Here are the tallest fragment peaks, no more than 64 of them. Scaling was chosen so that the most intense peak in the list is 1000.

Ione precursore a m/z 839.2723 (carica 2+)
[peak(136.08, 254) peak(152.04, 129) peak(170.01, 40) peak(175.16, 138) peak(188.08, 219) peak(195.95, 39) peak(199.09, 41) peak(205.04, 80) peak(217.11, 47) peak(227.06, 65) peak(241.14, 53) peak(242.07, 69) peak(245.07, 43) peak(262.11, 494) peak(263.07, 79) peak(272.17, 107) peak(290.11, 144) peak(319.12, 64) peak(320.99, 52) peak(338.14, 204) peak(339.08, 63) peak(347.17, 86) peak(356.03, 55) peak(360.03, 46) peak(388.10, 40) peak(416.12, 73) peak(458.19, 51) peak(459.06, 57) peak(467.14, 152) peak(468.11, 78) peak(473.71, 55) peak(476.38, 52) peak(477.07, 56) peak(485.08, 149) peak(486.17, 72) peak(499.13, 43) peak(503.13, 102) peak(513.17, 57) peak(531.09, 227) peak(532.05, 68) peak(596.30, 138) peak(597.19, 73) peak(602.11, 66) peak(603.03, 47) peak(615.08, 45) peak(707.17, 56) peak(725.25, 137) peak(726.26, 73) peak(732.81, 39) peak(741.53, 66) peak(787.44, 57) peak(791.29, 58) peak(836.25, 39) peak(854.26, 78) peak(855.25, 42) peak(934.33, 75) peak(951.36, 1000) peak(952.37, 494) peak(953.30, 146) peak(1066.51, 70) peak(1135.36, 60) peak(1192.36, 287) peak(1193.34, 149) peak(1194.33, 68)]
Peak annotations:
y1: 175.16
y2: 338.14
y3: 467.14
y4: 596.30
y5: 725.25
y6: 854.26
y7: 951.36
y7^2: 476.38
y8: 1066.51
b3: 388.10
y5-H2O: 707.17
y6-H2O: 836.25
y7-NH3: 934.33
y9-H3PO4: 1135.36
y10-H3PO4: 1192.36
b3-H3PO4: 290.11
b4-H3PO4: 347.17
a3: 360.03
Y immonium: 136.08
y7+i: 952.37
Candidates, best first:
  GS[Phospho]YGS[Phospho]DPEEEEYR	very high
Matched intensity: 49%
Bond coverage: 9 of 12
From protein: Tight junction protein 2 (Tjp2, Q9Z0U1)
Neutral mass: 1676.530 Da
Residues the ladder does not order: G1-Y3, G4-S5

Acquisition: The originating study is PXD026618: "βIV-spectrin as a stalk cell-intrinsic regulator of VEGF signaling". The material is from Mus musculus. Experimental condition: material: endothelial cells; extract: phosphopeptide enrichment, TiO2. Instrument used: Orbitrap Fusion Lumos. Fragment m/z values are accurate only to about 0.5.